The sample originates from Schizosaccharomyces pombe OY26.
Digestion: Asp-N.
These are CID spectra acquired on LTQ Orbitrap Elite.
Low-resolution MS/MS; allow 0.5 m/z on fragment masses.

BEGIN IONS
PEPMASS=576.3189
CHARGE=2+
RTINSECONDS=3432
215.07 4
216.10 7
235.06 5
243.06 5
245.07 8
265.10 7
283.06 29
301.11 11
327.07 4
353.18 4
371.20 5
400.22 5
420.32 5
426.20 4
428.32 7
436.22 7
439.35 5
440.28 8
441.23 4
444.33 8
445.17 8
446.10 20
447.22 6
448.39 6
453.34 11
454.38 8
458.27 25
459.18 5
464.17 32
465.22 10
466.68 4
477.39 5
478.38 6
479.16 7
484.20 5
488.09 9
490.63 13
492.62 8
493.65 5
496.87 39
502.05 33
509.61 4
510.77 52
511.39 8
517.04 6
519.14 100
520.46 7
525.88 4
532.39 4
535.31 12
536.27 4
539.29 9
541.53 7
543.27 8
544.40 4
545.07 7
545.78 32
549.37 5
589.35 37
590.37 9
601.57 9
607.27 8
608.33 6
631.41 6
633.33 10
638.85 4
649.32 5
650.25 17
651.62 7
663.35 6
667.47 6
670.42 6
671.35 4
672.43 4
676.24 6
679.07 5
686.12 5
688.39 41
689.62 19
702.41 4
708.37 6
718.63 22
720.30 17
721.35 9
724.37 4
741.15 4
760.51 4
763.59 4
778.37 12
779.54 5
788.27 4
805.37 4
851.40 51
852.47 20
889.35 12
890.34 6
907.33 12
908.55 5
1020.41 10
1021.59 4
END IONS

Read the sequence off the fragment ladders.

In neutral form, the 2+ precursor at m/z 576.3189 has a mass of 1150.623 Da.

Starting from water plus a proton (19.018), the y series reads from the C-terminus:
y2 245.07: +226.05 = a gap consistent with E + P, or L/I + L/I
y? 589.35: +344.28 = unidentified residues
y? 688.39: +99.04 = V
y? 851.40: +163.01 = Y
The whole peptide (MH+) lies 300.23 above the last y ion, matching a gap consistent with H + Y, or N + W

b series, N-terminal residue first, counted from a proton (1.007):
b? 301.11: +300.10 = a gap consistent with H + Y, or N + W
b? 464.17: +163.06 = Y
b? 650.25: +186.08 = a gap consistent with W, or A + D, or E + G, or S + V
b? 778.37: +128.12 = K/Q
b? 907.33: +128.96 = E
b? 1020.41: +113.08 = L/I
From the final b ion to the whole peptide (MH+ minus water): 113.21 = L/I

Between the cleavages of b 650.25 and y 589.35, by the precursor mass: 86.96 = S

Partial sequence: [300.10]YVS(K/Q)ELL. L stands for leucine or isoleucine, which have the same mass.

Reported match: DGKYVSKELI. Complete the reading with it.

300.10 Da is DGK, whose residues add up to 300.143.
Whole peptide: calculated 1150.623 Da, measured 1150.623.

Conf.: 0.99
Peak identities:
245.07 y2
283.06 b3-H2O
301.11 b3
436.22 a4
446.10 b4-H2O
464.17 b4
465.22 b4 iso1
510.77 b9++
519.14 y9++
589.35 y5
590.37 y5 iso1
633.33 b6-NH3
650.25 b6
670.42 y6-H2O
688.39 y6
778.37 b7
779.54 b7 iso1
851.40 y7
852.47 y7 iso1
889.35 b8-H2O
907.33 b8
1020.41 b9
1021.59 b9 iso1